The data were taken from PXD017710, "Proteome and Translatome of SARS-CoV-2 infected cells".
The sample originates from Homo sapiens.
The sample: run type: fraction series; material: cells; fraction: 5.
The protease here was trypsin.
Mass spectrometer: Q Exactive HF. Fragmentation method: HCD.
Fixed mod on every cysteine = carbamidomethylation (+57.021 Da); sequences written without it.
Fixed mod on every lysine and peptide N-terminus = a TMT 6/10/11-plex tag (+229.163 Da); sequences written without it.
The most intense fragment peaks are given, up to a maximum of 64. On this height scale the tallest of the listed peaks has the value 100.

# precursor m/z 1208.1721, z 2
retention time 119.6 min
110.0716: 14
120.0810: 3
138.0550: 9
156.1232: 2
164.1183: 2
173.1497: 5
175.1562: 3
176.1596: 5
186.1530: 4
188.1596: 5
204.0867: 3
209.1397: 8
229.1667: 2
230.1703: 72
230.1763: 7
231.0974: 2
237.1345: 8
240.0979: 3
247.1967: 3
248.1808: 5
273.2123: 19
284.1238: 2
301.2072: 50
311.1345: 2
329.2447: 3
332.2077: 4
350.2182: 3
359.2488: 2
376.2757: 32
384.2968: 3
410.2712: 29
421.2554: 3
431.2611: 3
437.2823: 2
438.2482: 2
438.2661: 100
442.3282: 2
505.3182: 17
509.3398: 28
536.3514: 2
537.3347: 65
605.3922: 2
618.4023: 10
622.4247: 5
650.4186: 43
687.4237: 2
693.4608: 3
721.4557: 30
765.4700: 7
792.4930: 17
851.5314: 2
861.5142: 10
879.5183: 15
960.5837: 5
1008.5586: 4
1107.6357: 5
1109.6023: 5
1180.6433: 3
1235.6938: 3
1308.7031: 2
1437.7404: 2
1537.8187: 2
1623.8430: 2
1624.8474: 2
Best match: AHVLAASVEQATENFLEK
ID confidence: almost certain
Modifications: only the fixed ones; Elemental formula: C102[13C]8H177N25[15N]2O33; Theoretical neutral mass: 2414.3211 Da; Precursor error: +3.5 ppm; Explained intensity: 88%; Bond coverage: 16 of 17; Protein's organism: Homo sapiens; Order taken from the database: E13-N14
Peak assignments:
| m/z | ion |
|---|---|
| 110.0716 | imm. H |
| 120.0810 | imm. F |
| 209.1397 | int HV-CO |
| 230.1703 | tag ion |
| 231.0974 | int TE |
| 237.1345 | int HV |
| 273.2123 | a1+ |
| 301.2072 | b1+ |
| 350.2182 | int HVL |
| 359.2488 | y1-NH3+ |
| 376.2757 | y1+ |
| 410.2712 | a2+ |
| 421.2554 | int HVLA |
| 438.2661 | b2+ |
| 505.3182 | y2+ |
| 509.3398 | a3+ |
| 537.3347 | b3+ |
| 618.4023 | y3+ |
| 622.4247 | a4+ |
| 650.4186 | b4+ |
| 693.4608 | a5+ |
| 721.4557 | b5+ |
| 765.4700 | y4+ |
| 792.4930 | b6+ |
| 851.5314 | a7+ |
| 861.5142 | b7-H2O+ |
| 879.5183 | b7+ |
| 960.5837 | b8-H2O+ |
| 1008.5586 | y6+ |
| 1107.6357 | b9+ |
| 1109.6023 | y7+ |
| 1180.6433 | y8+ |
| 1235.6938 | b10+ |
| 1308.7031 | y9+ |
| 1437.7404 | y10+ |
| 1623.8430 | y12+ |
| 1624.8474 | y12+ iso1 |